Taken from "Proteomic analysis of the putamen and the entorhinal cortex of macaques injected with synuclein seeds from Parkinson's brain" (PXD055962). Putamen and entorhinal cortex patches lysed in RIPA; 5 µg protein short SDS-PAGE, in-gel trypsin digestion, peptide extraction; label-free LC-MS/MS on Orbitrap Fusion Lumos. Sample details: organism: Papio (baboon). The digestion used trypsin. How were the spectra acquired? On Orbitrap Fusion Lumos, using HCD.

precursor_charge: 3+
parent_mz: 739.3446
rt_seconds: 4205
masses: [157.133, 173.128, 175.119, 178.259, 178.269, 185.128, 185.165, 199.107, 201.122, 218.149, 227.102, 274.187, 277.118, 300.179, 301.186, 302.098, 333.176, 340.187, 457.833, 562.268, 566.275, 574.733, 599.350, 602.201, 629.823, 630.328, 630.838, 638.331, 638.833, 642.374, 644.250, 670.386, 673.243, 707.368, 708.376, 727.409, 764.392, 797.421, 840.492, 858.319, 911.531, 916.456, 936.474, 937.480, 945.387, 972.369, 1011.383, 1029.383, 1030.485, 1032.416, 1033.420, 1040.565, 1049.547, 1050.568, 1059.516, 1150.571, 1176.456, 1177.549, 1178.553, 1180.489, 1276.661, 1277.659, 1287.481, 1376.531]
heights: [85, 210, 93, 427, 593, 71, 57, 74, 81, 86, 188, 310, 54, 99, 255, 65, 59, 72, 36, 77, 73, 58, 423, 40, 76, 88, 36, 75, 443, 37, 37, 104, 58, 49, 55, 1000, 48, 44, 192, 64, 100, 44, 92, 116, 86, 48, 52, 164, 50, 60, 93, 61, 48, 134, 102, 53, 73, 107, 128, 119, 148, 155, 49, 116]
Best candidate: DGEAGGDAGQGGGFEALGAPLDVR (secure, 99%)
Monoisotopic mass: 2215.0142 Da
Share of listed intensity explained: 38%
Backbone bonds with an ion: 14 of 23
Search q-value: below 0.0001
Protein: Kelch repeat and BTB domain containing 11 (KBTBD11, A0A2I3MDD5)
Location: 578-601
Observed mass: 2215.012 Da
Peak assignments:
y1	175.12
y2	274.19
y5++	300.18
b3	302.10
y5	599.35
b7	602.20
y6	670.39
b8	673.24
y7	727.41
y8	840.49
b10	858.32
y9	911.53
b12	972.37
b13-H2O	1011.38
b13	1029.38
y10	1040.57
b14	1176.46
b15-H2O	1287.48
b16	1376.53